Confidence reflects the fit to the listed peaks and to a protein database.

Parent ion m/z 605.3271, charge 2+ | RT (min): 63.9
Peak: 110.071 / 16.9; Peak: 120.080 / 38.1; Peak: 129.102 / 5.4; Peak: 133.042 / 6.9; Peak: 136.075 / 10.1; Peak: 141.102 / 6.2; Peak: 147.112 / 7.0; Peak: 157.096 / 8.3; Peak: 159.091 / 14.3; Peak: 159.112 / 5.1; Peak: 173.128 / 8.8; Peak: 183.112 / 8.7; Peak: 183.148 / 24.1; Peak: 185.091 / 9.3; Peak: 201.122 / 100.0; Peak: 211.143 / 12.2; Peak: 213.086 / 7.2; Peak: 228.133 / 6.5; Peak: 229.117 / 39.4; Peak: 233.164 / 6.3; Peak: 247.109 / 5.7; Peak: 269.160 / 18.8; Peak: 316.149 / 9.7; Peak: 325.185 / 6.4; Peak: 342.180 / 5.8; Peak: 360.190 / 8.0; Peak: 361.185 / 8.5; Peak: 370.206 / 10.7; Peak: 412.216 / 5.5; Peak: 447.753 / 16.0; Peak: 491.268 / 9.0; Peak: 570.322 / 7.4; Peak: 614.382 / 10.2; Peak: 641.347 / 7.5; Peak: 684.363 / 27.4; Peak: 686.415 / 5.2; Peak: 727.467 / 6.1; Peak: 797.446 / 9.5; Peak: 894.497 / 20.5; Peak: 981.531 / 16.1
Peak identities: 269.160 -> y2, 370.206 -> y3, 570.322 -> y5, 684.363 -> y6, 797.446 -> y7, 894.497 -> y8, 447.753 -> y8(2+), 981.531 -> y9, 491.268 -> y9(2+), 229.117 -> b2, 316.149 -> b3, 201.122 -> a2, 157.096 -> internal-SP-CO, 183.148 -> internal-PI-CO, 185.091 -> internal-SP, 211.143 -> internal-PI, 228.133 -> internal-IN, 325.185 -> internal-PIN, 412.216 -> internal-SPIN, 110.071 -> immonium H
Proposed sequence: DISPINSLTHL
Confidence: 99%
Chemical formula: C53H88N14O18
Monoisotopic mass: 1208.6401 Da
Precursor mass error: -0.4 ppm
Share of listed intensity explained: 67%
Bonds covered: 7 of 10
Protein: Leucine-rich repeat-containing protein 23-like (LOC116302645, A0A6P8IM28)
Position in protein: 91-101
Precursor neutral mass: 1208.640 Da
Termini: one end was not made by the enzyme

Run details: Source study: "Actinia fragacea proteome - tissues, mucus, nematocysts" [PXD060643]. The specimen is from Actinia fragacea. The sample: extract: SDT buffer protein extract, trypsin digest. The enzyme used for digestion was trypsin. Run on Q Exactive HF.